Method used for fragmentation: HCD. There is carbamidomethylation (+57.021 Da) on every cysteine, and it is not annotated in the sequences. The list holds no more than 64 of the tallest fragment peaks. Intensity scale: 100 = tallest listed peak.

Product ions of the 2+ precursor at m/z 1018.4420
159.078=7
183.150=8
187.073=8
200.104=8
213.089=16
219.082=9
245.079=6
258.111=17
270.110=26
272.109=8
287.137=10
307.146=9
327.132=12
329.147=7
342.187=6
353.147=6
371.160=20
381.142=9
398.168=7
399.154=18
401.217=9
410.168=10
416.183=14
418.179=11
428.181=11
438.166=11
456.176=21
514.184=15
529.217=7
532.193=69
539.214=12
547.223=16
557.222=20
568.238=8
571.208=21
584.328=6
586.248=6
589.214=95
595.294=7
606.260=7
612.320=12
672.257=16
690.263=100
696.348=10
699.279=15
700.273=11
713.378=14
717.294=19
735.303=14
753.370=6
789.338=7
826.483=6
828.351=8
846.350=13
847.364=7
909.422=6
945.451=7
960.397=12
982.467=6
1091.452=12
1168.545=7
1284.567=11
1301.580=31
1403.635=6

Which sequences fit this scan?
MSAQESTPIMNGVTGPDGED
How sure: 0.99

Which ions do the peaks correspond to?
159.078: int. SA | 187.073: int. GE | 200.104: int. AQ | 213.089: int. PD | 219.082: b2+ | 245.079: y2-H2O+ | 258.111: int. QE | 270.110: int. GPD | 272.109: b3-H2O+ | 287.137: int. SAQ | 327.132: int. GPDG | 329.147: int. AQE | 342.187: int. PIM | 371.160: int. TGPD | 399.154: int. PDGE | 416.183: int. SAQE | 418.179: b4+ | 514.184: y5-H2O+ | 529.217: b5-H2O+ | 532.193: y5+ | 547.223: b5+ | 571.208: y6-H2O+ | 589.214: y6+ | 612.320: int. PIMNGV | 672.257: y7-H2O+ | 690.263: y7+ | 717.294: b7-H2O+ | 735.303: b7+ | 789.338: y8+ | 828.351: y9-H2O+ | 846.350: y9+ | 945.451: b9+ | 960.397: y10+ | 1301.580: y13+

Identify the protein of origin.
BAR/IMD domain-containing adapter protein 2 (BAIAP2, Q9UQB8), residues 290 to 309.

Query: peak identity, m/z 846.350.
The peak at m/z 846.350 comes from y9+, that is, the last 9 residues (GVTGPDGED), charge 1+.

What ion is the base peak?
The signal at m/z 690.263 is annotated y7+: the last 7 residues (TGPDGED), charge 1+.